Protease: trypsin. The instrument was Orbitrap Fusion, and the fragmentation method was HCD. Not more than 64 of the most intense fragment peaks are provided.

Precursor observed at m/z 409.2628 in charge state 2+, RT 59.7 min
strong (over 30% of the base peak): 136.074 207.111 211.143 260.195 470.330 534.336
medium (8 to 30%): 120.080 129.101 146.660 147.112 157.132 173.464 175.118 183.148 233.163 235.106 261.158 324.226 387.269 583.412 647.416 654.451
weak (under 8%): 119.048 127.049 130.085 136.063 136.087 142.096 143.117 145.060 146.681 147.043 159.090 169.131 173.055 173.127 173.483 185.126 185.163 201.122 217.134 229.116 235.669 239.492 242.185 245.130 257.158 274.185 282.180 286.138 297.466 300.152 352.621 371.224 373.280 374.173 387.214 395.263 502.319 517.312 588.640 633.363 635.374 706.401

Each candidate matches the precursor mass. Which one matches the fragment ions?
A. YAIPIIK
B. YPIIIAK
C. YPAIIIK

A
The b and y ions that match come to 8 for A, 2 for B and 4 for C.

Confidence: 99%
Peaks accounted for:
| m/z | ion |
|---|---|
| 129.101 | y1-H2O |
| 130.085 | y1-NH3 |
| 136.074 | Imm-Y |
| 147.112 | y1 |
| 157.132 | internal AI-CO |
| 183.148 | internal IP-CO |
| 185.126 | internal AI |
| 207.111 | a2 |
| 211.143 | internal IP |
| 235.106 | b2 |
| 235.669 | y4++ |
| 242.185 | y2-H2O |
| 260.195 | y2 |
| 282.180 | internal AIP |
| 324.226 | internal IPI |
| 373.280 | y3 |
| 395.263 | internal AIPI |
| 470.330 | y4 |
| 583.412 | y5 |
| 654.451 | y6 |
Further peaks fit a co-eluting peptide: GDIFLVR/2 at m/z 410.24, with b2 173.055, y1 175.118, y2 274.185, b3 286.138, y3 387.269, y4 534.336, y5 647.416